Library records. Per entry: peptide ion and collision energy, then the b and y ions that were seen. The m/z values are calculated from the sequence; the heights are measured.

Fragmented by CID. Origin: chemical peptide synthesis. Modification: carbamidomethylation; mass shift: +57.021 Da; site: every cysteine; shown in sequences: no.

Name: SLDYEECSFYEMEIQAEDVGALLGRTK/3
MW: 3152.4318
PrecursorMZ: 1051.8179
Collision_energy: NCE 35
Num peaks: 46
316.150 4 b3
404.262 1 y3
408.259 3 y8²⁺
457.793 3 y9²⁺
461.283 4 y4
479.214 6 b4
515.306 3 y10²⁺
574.367 5 y5
579.828 3 y11²⁺
608.256 7 b5
615.346 6 y12²⁺
679.375 7 y13²⁺
687.451 4 y6
735.917 10 y14²⁺
737.299 15 b6
758.488 5 y7
800.439 11 y15²⁺
815.510 7 y8
865.959 20 y16²⁺
897.329 11 b7
914.578 18 y9
930.480 31 y17²⁺
984.362 8 b8
1012.012 56 y18²⁺
1029.605 18 y10
1085.546 28 y19²⁺
1129.062 70 y20²⁺
1131.430 12 b9
1158.648 6 y11
1209.077 91 y21²⁺
1229.685 10 y12
1273.599 100 y22²⁺
1294.493 5 b10
1338.120 18 y23²⁺
1357.743 5 y13
1419.652 23 y24²⁺
1423.536 9 b11
1453.647 3 b25²⁺
1470.828 5 y14
1477.165 8 y25²⁺
1504.170 2 b26²⁺
1533.707 2 y26²⁺
1554.576 2 b12
1599.870 2 y15
1683.619 1 b13
1730.911 1 y16

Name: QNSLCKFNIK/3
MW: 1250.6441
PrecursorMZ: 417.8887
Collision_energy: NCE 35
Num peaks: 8
325.205 21 y5²⁺
374.240 14 y3
405.221 100 y6²⁺
461.763 29 y7²⁺
505.279 43 y8²⁺
521.308 14 y4
553.277 14 b9²⁺
562.300 21 y9²⁺

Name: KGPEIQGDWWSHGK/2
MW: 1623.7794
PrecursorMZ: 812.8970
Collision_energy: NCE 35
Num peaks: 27
341.193 9 y3
412.219 4 b4
428.225 13 y4
525.303 11 b5
607.291 5 y10²⁺
614.305 11 y5
653.362 5 b6
671.812 4 y11²⁺
710.383 2 b7
711.333 15 b12²⁺
720.339 26 y12²⁺
739.844 19 b13²⁺
748.849 100 y13²⁺
800.384 51 y6
825.410 36 b8
915.411 6 y7
972.432 36 y8
1011.489 9 b9
1100.491 18 y9
1197.569 22 b10
1213.575 17 y10
1284.601 21 b11
1342.617 3 y11
1421.660 9 b12
1439.670 2 y12
1478.681 1 b13
1496.692 6 y13

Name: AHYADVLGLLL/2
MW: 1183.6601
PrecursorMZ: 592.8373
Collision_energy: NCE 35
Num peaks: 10
245.186 18 y2
415.292 3 y4
470.748 52 b9²⁺
527.290 100 b10²⁺
528.376 35 y5
657.299 4 b6
770.383 7 b7
827.405 5 b8
940.489 63 b9
1053.573 4 b10

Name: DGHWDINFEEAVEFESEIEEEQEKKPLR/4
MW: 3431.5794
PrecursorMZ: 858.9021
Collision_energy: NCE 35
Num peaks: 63
288.203 1 y2
310.115 2 b3
321.227 1 y5²⁺
343.201 2 y8³⁺
385.256 3 y3
449.777 1 y7²⁺
493.212 3 b8²⁺
496.194 1 b4
513.351 1 y4
514.298 3 y8²⁺
557.733 5 b9²⁺
578.820 4 y9²⁺
611.221 4 b5
622.254 13 b10²⁺
630.986 5 y15³⁺
641.446 3 y5
643.341 8 y10²⁺
657.773 29 b11²⁺
674.000 4 y16³⁺
699.883 12 y11²⁺
707.307 19 b12²⁺
724.305 12 b6
730.702 12 y18³⁺
764.404 11 y12²⁺
770.488 3 y6
771.828 9 b13²⁺
807.920 24 y13²⁺
816.731 14 y20³⁺
838.348 27 b7
845.363 13 b14²⁺
865.754 1 y21³⁺
872.442 21 y14²⁺
898.547 2 y7
903.768 4 y22³⁺
909.884 5 b15²⁺
941.463 5 y23³⁺
945.976 83 y15²⁺
953.400 6 b16²⁺
974.086 4 b24³⁺
979.805 6 y24³⁺
985.416 12 b8
1010.497 100 y16²⁺
1016.784 3 b25³⁺
1017.921 6 b17²⁺
1027.589 3 y8
1041.831 6 y25³⁺
1049.135 4 b26³⁺
1060.031 44 y17²⁺
1074.463 2 b18²⁺
1086.830 5 b27³⁺
1087.518 4 y26³⁺
1095.550 29 y18²⁺
1106.525 2 y27³⁺
1114.459 10 b9
1138.985 2 b19²⁺
1160.071 14 y19²⁺
1203.506 2 b20²⁺
1224.592 7 y20²⁺
1243.501 3 b10
1285.675 1 y10
1298.127 1 y21²⁺
1314.539 11 b11
1413.607 4 b12

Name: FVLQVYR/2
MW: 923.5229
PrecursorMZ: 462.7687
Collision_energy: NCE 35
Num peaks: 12
175.119 2 y1
247.144 40 b2
338.182 12 y2
339.700 18 y5²⁺
360.228 8 b3
437.251 14 y3
488.287 4 b4
565.309 27 y4
587.355 6 b5
678.393 100 y5
750.419 2 b6
777.462 2 y6

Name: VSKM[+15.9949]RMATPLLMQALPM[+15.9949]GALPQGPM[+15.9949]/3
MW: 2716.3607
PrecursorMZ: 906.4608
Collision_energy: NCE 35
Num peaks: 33
263.106 3 y2
320.127 6 y3
461.236 2 b8²⁺
545.239 28 y5
566.304 3 b10²⁺
622.846 10 b11²⁺
658.323 5 y6
688.367 14 b12²⁺
729.360 1 y7
749.380 3 b6
752.396 11 b13²⁺
786.381 2 y8
787.914 19 b14²⁺
820.417 3 b7
844.456 62 b15²⁺
921.464 4 b8
966.501 6 b17²⁺
995.011 2 b18²⁺
1018.517 2 b9
1030.470 42 y10
1087.072 100 b20²⁺
1128.572 1 y21²⁺
1135.598 2 b21²⁺
1143.554 7 y11
1199.628 44 b22²⁺
1202.090 1 y22²⁺
1214.591 4 y12
1228.138 37 b23²⁺
1244.685 1 b11
1342.649 6 y13
1473.690 3 y14
1586.774 1 y15
1796.911 1 y17